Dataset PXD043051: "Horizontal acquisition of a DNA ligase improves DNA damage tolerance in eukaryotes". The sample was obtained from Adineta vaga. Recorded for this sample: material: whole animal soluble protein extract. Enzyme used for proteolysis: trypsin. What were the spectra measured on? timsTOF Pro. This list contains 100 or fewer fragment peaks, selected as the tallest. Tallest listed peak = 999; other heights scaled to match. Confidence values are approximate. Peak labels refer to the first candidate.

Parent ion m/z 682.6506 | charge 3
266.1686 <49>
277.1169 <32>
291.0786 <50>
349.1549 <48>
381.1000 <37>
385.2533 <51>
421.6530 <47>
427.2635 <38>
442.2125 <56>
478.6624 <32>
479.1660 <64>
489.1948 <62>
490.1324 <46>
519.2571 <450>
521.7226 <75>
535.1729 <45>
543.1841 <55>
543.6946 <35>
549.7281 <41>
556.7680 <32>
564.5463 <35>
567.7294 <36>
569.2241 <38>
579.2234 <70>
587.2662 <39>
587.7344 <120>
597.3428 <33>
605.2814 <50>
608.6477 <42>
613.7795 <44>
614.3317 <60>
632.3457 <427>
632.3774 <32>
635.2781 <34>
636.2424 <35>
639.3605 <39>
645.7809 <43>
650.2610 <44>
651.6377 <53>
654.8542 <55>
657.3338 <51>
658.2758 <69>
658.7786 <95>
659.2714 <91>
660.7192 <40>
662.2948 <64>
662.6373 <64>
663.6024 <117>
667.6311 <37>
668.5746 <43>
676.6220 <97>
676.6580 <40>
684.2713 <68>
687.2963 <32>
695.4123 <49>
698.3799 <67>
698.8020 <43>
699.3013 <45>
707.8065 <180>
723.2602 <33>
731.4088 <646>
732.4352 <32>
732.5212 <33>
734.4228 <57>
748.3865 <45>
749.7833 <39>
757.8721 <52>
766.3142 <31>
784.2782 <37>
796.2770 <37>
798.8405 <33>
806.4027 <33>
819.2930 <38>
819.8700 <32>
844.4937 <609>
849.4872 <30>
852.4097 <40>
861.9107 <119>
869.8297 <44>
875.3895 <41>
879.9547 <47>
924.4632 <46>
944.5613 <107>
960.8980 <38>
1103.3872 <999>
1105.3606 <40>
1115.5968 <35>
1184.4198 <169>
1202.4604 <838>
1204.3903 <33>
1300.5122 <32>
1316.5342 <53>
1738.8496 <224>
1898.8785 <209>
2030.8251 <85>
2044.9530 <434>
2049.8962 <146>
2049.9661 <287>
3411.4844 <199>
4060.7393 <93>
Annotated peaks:
mz,ion
519.2571,y4
632.3457,y5 +I
731.4088,y6 +V
844.4937,y7 +L
1115.5968,y10 +GDV
748.3865,y13 2+ +HEN
1738.8496,y15 +QD
1898.8785,y16 +C(cam)
1103.3872,b9
1202.4604,b10 +V
658.2758,b11 2+ +L
707.8065,b12 2+ +V
614.3317,y5-H2O
543.1841,b9-H2O 2+
698.8020,b12-H2O 2+
699.3013,b12-NH3 2+
676.6580,precursor-H2O 3+
658.7786,b11 2+ isotope
Sequence: FC(cam)QDHENGDVLVIGWEK (confident)
Theoretical neutral mass: 2044.9313 Da | Error: -0.6 ppm | Intensity explained: 50% | Bonds covered: 9 of 16 | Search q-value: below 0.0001 | Observed mass: 2044.930 Da